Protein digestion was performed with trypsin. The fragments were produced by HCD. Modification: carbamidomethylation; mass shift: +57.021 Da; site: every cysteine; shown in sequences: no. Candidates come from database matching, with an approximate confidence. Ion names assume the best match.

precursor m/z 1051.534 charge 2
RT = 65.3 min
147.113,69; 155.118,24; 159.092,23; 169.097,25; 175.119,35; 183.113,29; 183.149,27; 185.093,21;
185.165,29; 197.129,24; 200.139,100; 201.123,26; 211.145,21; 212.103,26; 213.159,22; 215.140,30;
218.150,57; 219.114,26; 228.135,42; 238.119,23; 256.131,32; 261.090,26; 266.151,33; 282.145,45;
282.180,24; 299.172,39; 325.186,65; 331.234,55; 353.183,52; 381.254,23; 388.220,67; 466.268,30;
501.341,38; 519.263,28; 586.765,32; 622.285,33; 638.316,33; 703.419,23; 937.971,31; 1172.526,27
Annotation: 147.11 (y1 +K) | 218.15 (y2 +A) | 331.23 (y3 +L) | 501.34 (y5 +GL) | 703.42 (y7 +AM) | 937.97 (y19²⁺) | 228.14 (b2 +NL) | 325.19 (b3 +P) | 201.12 (y2-NH3) | 200.14 (a2) | 238.12 (int PSA-H2O) | 256.13 (int PSA) | 282.15 (int PPS) | 353.18 (int PPSA) | 466.27 (int PPSAL)
Likeliest peptide: NLPPSALGDASNFDAMGLLAK
Match probability: 90%
Close rivals: n/a
PTMs: none
Theoretical neutral mass: 2101.0514 Da
Share of listed intensity explained: 49%
Precursor neutral mass: 2101.053 Da
Residues whose order the peaks leave open: N1-L2, P4-D14, A15-M16, G17-L18